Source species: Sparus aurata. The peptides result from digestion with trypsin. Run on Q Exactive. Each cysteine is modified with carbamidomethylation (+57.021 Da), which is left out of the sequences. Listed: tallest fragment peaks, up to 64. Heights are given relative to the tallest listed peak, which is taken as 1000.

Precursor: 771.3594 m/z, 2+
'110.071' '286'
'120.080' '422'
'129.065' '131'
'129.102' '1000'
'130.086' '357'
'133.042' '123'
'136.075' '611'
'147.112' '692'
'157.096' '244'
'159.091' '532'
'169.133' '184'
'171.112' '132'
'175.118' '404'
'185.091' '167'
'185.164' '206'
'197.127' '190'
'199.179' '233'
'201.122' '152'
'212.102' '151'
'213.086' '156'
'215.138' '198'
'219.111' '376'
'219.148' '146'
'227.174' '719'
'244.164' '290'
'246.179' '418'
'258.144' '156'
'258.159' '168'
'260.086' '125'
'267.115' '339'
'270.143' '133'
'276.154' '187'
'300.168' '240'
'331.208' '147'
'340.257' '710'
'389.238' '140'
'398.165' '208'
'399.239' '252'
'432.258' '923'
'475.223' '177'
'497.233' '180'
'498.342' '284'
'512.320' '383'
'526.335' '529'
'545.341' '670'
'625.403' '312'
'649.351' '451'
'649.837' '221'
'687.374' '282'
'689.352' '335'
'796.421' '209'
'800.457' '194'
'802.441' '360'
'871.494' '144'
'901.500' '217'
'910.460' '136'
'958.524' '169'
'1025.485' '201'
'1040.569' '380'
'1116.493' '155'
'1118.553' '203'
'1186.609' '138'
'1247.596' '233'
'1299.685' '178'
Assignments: 175.12 -> y1+; 331.21 -> y3+; 687.37 -> y6+; 800.46 -> y7+; 871.49 -> y8+; 958.52 -> y9+; 1118.55 -> y10+; 1247.60 -> y11+; 267.12 -> a2+; 133.04 -> immonium C(cam); 136.08 -> immonium Y
Top candidate: YMECSALLQDGVR
Assignment confidence: 0.90
Modifications: only the fixed ones
Mass error: +1.8 ppm
Bond coverage: 8 of 12
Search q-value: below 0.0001
Protein match: Rho-related GTP-binding protein RhoG (rhogd, A0A671WF54)
Protein's organism: Sparus aurata
Observed mass: 1540.704 Da